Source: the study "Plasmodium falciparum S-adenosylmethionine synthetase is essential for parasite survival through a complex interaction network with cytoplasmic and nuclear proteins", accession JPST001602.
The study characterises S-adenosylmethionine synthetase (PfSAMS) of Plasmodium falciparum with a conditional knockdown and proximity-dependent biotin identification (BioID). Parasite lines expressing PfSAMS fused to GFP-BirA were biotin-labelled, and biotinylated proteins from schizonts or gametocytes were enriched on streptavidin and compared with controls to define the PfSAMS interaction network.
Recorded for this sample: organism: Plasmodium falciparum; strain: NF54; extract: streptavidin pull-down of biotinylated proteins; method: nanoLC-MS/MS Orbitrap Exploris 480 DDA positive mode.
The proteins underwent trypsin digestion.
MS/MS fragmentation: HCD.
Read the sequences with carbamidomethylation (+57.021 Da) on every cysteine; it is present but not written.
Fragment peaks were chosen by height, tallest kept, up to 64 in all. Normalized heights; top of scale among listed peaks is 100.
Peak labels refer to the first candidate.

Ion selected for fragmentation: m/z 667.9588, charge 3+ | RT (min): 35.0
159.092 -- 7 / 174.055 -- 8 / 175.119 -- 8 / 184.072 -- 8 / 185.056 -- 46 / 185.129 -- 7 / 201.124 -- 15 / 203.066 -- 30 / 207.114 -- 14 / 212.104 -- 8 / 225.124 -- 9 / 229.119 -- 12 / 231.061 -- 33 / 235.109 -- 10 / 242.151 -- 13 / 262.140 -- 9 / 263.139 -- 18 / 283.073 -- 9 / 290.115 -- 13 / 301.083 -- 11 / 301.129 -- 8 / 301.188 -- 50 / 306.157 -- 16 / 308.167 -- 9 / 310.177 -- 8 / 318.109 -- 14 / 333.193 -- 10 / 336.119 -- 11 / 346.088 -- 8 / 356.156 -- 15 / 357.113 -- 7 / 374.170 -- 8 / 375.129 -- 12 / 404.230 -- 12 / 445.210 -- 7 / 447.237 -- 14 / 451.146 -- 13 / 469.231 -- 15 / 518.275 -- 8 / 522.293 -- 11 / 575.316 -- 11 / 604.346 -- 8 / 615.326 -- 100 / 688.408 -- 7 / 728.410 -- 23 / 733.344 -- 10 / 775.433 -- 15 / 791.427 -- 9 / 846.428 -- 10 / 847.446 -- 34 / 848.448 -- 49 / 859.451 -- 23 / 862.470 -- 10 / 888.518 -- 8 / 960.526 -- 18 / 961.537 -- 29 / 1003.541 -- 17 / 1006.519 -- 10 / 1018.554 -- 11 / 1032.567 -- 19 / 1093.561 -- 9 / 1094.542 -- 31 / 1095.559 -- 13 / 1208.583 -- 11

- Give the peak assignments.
  310.18 y2; 447.24 y3; 518.28 y4; 615.33 y5; 308.17 y5++; 728.41 y6; 859.45 y7; 1006.52 y8; 1093.56 y9; 1208.58 y10; 231.06 b2; 346.09 b3; 203.07 a2; 306.16 int(PAH); 336.12 int(DGY); 451.15 int(DDGY)

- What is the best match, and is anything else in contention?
  DDDGYDLDSFMIPAHYK
Match probability: 99%

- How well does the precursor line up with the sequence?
  The calculated m/z comes out at 667.9560, for an error of +4.2 ppm.

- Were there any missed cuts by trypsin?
  No missed cleavages.